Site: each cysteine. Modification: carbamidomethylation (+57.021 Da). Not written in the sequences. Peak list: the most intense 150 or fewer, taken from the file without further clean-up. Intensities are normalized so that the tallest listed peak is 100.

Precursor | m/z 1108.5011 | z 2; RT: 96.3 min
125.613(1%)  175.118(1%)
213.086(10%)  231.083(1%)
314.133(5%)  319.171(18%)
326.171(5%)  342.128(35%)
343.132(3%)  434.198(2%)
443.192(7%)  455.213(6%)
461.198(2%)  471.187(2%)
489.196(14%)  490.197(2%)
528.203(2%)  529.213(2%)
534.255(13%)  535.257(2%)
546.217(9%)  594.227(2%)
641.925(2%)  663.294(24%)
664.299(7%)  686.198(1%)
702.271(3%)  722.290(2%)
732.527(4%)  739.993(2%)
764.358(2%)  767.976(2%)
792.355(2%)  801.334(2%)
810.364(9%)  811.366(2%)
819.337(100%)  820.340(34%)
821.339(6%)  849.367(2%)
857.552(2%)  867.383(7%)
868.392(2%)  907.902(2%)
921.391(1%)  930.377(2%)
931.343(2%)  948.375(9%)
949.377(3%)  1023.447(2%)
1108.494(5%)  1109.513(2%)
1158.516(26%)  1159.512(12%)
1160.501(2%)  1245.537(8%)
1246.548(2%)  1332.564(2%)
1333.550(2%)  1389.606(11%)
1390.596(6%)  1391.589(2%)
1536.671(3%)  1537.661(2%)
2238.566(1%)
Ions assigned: y1 +R (175.118), y3 +GS (319.171), y4 +N(+0.98) (434.198), y5 +C (594.227), y7 +GA (722.290), y8 +P (819.337), y9 +E (948.375), y11 +PL (1158.516), y12 +S (1245.537), y14 +GS (1389.606), y15 +F (1536.671), y8-H2O (801.334), y9-H2O (930.377), b5-NH3 (534.255), b6-NH3 (663.294), b7-NH3 (810.364), b8-NH3 (867.383), parent²⁺ (1108.494), internal PD (213.086), internal LPD (326.171), internal PDE (342.128), internal LPDE (455.213), internal PDEF (489.196), internal PDEFG (546.217), internal PDE M+1 (343.132), internal PDEF M+1 (490.197), b5-NH3 M+1 (535.257), b6-NH3 M+1 (664.299), b7-NH3 M+1 (811.366), y8 M+1 (820.340), y8 M+2 (821.339), b8-NH3 M+1 (868.392), y9 M+1 (949.377), y11 M+1 (1159.512), y12 M+1 (1246.548), y15 M+1 (1537.661)
ID: QPLPDEFGSSPLEPGACN(+0.98)GSR (0.99)
Chemical formula: C93H142N26O35S | Calculated mass: 2214.9852 Da | Error: +1.1 ppm | Share of listed intensity explained: 86% | Bond coverage: 11 of 20 | Source protein: Ubiquitin carboxyl-terminal hydrolase 4 (USP4, Q13107) | Order not fixed by the main ion series: Q1-E6, G8-S9, P11-L12, G15-A16, G19-S20

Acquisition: organism=Homo sapiens. Sample details: material: ejaculated spermatozoa. For digestion, trypsin was used. Fragmentation used: HCD.